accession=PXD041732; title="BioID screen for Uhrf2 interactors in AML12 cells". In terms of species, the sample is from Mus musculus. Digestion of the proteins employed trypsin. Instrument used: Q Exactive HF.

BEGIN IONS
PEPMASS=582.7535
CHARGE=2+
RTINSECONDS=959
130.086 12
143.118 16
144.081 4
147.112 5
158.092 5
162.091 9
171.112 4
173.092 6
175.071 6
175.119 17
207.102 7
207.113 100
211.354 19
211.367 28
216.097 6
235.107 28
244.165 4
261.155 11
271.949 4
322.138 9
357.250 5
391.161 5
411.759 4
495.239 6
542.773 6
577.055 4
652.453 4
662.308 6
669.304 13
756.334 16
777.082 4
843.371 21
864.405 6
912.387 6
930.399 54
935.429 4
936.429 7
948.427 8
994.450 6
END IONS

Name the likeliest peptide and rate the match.
SFSSSSSSSSSK [0.99]

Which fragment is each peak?
130.086: y1-NH3, 147.112: y1, 175.071: SS internal, 207.113: a2, 235.107: b2, 322.138: b3, 391.161: b4-H2O, 495.239: y5, 669.304: y7, 756.334: y8, 843.371: y9, 912.387: y10-H2O, 930.399: y10